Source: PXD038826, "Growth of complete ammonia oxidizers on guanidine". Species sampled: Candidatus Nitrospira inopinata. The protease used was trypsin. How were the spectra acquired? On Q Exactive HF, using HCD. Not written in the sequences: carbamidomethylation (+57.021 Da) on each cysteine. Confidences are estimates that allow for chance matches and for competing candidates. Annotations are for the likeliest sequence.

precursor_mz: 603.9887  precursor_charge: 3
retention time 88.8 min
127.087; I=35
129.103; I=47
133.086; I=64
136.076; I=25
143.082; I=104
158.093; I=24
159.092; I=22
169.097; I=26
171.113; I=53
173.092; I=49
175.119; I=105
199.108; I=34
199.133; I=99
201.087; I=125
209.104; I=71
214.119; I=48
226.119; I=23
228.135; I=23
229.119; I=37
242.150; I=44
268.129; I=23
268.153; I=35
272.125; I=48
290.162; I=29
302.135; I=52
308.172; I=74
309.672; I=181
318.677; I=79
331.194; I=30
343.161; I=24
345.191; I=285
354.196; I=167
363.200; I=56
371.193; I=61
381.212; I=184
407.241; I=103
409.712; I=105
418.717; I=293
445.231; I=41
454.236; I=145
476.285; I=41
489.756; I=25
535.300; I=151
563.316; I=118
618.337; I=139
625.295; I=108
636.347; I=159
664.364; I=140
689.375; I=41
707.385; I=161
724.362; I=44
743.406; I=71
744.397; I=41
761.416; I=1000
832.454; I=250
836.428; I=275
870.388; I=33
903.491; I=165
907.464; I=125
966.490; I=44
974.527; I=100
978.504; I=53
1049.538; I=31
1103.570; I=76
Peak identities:
143.082	int AA
158.093	y1-NH3
169.097	int AP
171.113	int AV
173.092	int TA
175.119	y1
199.108	int PT
201.087	int AE
209.104	b2
214.119	int AAA
228.135	int VQ
268.153	b5++
272.125	int AEA
290.162	b3-H2O
302.135	int TAE
308.172	b3
309.672	b6-H2O++
318.677	b6++
343.161	int AEAA
345.191	y3-H2O
354.196	b7++
363.200	y3
381.212	y7++
407.241	b4
409.712	b8-H2O++
418.717	b8++
445.231	b9-H2O++
454.236	b9++
476.285	y4
489.756	b10++
535.300	b5
563.316	y5
618.337	b6-H2O
636.347	b6
664.364	y6
689.375	b7-H2O
707.385	b7
743.406	y7-H2O
761.416	y7
832.454	y8
836.428	b8
903.491	y9
907.464	b9
974.527	y10
978.504	b10
1049.538	b11
1103.570	y11
Sequence: HAVVQTAEAAAPTSLSTR
Reliability: 0.99
Precursor mass error: +3.4 ppm; Precursor neutral mass: 1808.944 Da; Order not shown by the fragments: H1-A2, S16-T17